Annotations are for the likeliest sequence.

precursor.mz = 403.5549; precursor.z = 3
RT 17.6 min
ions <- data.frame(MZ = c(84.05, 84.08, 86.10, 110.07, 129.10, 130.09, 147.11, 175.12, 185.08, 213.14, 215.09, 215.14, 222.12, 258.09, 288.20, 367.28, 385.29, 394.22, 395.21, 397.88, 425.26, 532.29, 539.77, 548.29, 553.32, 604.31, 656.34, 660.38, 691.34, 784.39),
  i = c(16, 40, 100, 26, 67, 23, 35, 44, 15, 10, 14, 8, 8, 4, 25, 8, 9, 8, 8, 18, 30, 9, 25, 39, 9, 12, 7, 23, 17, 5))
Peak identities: y1 +R (175.12), y2 +L (288.20), y3 +H (425.26), y3++ (213.14), y4 +Q (553.32), y8++ (548.29), b5 (656.34), b6 +Q (784.39), y8-NH3++ (539.77), a2 (215.14), p-NH3+++ (397.88), immonium E-H2O (84.05), immonium L/I (86.10), immonium H (110.07)
Ranking:
* LEREQQHLR, 0.99
PTMs: none
Formula: C50H85N19O16
Error: +0.6 ppm
Matched intensity: 55%
Bond coverage: 5 of 8
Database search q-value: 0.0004
Protein: Activator protein 4 (Tfap4, Q9JIZ5)

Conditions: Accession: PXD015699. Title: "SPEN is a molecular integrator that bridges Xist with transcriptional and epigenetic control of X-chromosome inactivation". Sample from Mus musculus. Conditions of this sample: material: nuclear extract; extract: GFP-trap immunoprecipitate. Enzyme: trypsin. Instrument: Q Exactive HF-X; fragmentation: HCD.